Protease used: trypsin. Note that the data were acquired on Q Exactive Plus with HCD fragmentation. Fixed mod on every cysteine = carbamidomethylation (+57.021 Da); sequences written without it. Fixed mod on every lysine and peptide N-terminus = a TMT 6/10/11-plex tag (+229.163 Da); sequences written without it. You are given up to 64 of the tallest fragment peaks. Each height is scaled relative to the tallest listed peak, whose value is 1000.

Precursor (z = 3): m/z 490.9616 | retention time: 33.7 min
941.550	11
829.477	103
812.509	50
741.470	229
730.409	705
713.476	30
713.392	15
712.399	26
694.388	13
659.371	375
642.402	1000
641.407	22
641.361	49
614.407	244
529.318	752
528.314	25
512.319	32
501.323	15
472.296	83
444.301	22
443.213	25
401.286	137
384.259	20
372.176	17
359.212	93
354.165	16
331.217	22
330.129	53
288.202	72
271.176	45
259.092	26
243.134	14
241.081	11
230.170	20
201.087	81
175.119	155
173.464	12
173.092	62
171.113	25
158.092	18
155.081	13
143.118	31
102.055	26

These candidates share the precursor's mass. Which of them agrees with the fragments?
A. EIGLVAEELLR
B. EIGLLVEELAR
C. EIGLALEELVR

Best fit: A
A count of matched b and y ions gives 13 for A, 6 for B and 6 for C.

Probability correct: 99%
What each peak is: 102.055 is imm E, 143.118 is int. IG-CO, 158.092 is y1-NH3, 171.113 is int. IG, 173.092 is int. AE-CO, 175.119 is y1, 201.087 is int. AE, 230.170 is tag ion, 241.081 is int. EE-H2O, 243.134 is int. EL, 259.092 is int. EE, 271.176 is y2-NH3, 288.202 is y2, 330.129 is int. AEE, 331.217 is a1, 354.165 is int. EEL-H2O, 359.212 is b1, 372.176 is int. EEL, 384.259 is y3-NH3, 401.286 is y3, 443.213 is int. AEEL, 444.301 is a2, 472.296 is b2, 501.323 is a3, 512.319 is y4-H2O, 529.318 is b3, 614.407 is a4, 641.361 is y5-H2O, 642.402 is b4, 659.371 is y5, 712.399 is y6-H2O, 713.476 is a5, 730.409 is y6, 741.470 is b5, 812.509 is b6, 829.477 is y7, 941.550 is b7